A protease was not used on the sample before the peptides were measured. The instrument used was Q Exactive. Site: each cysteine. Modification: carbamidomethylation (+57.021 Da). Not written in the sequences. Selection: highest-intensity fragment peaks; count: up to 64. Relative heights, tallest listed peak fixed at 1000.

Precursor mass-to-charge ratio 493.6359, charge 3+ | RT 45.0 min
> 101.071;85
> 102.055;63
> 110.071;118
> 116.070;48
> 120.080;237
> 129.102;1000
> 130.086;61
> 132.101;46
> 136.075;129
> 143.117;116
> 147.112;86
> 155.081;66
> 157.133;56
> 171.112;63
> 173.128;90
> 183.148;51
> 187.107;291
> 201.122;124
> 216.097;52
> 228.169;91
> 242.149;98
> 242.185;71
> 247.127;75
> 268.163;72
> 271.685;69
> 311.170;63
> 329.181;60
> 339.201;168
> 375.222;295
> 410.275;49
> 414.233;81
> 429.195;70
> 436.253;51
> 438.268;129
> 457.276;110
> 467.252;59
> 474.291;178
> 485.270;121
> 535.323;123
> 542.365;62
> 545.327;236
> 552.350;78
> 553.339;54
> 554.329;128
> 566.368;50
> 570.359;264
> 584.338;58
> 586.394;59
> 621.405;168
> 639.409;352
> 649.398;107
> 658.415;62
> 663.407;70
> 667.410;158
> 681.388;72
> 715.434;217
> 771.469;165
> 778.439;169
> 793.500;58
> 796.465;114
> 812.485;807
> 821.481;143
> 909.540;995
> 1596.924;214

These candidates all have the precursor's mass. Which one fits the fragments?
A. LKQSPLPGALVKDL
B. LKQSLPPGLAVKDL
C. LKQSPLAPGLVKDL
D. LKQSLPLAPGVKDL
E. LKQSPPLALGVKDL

Best fit: B
b and y ions matched to peaks: 12 for A, 14 for B, 9 for C, 10 for D and 8 for E.

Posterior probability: 98%
Fragment annotation: 909.54 (y(9)+), 812.49 (y(8)+), 375.22 (y(3)+), 570.36 (b(5)+), 545.33 (y(5)+), 715.43 (y(7)+), 474.29 (y(4)+), 339.20 (internal PGLA), 667.41 (b(6)+), 821.48 (b(8)+), 438.27 (internal PGLAV), 201.12 (internal SL), 535.32 (internal PPGLAV), 143.12 (internal GL-CO), 457.28 (b(4)+), 649.40 (b(6)-H2O+), 242.15 (internal GLA), 228.17 (internal VK), 173.13 (internal SL-CO), 101.07 (Imm-Q), 414.23 (internal AVKD), 552.35 (b(5)-H2O+), 247.13 (y(2)+), 268.16 (internal PGL), 242.19 (b(2)+), 155.08 (internal PG), 171.11 (internal GL), 311.17 (internal QSL-H2O), 542.37 (a(5)+), 658.42 (y(6)+), 329.18 (internal QSL), 553.34 (b(5)-NH3+), 216.10 (internal QS), 436.25 (internal PPGLA), 132.10 (y(1)+)